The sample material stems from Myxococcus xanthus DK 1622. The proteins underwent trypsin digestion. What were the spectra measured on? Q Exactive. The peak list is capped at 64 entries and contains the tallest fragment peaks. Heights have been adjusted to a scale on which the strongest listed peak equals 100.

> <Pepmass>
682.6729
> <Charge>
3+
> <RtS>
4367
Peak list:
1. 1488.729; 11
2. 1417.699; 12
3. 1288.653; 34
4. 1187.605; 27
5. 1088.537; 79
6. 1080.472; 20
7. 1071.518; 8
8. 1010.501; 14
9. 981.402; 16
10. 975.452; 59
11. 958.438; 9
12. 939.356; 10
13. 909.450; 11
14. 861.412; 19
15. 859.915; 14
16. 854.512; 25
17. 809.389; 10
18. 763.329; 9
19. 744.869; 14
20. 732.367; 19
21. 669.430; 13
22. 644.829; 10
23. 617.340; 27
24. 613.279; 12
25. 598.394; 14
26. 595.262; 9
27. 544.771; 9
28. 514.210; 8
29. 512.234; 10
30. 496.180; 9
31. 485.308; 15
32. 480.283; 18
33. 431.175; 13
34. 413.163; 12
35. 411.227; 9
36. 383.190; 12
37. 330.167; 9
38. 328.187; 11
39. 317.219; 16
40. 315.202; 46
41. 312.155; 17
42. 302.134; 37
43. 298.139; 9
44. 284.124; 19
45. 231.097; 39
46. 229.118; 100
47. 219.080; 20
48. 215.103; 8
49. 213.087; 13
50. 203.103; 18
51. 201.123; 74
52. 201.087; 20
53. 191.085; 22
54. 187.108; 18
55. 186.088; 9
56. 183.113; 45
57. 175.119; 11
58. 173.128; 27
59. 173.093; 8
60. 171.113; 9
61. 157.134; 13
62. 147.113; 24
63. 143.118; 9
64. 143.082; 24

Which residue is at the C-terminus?
The residue is lysine (K).

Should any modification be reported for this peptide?
No, nothing to report.

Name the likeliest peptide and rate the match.
LDVTEAETVLNEDHYGLK
Posterior probability: 0.99

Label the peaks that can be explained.
143.118 is internal GL-CO, 147.113 is y1, 171.113 is internal GL, 173.093 is internal EA-CO, 187.108 is internal DV-CO, 201.087 is internal EA, 201.123 is a2, 203.103 is internal TE-CO, 213.087 is internal TE-H2O, 215.103 is internal DV, 229.118 is b2, 231.097 is internal TE, 284.124 is internal TEA-H2O, 302.134 is internal TEA, 312.155 is internal VTE-H2O, 317.219 is y3, 328.187 is b3, 330.167 is internal VTE, 411.227 is b4-H2O, 431.175 is internal TEAE, 480.283 is y4, 496.180 is internal NEDH, 544.771 is y9++, 617.340 is y5, 644.829 is y11++, 732.367 is y6, 744.869 is y13++, 809.389 is y14++, 859.915 is y15++, 861.412 is y7, 909.450 is y16++, 975.452 is y8, 1071.518 is y9-NH3, 1088.537 is y9, 1187.605 is y10, 1288.653 is y11, 1417.699 is y12, 1488.729 is y13

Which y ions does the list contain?
y1, y3, y4, y5, y6, y7, y8, y9, y10, y11, y12, y13, y14, y15 and y16.

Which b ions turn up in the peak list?
b2 and b3.

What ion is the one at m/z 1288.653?
Peak m/z 1288.653 -> y11: the last 11 residues (TVLNEDHYGLK), charge 1+.

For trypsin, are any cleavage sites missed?
No, none.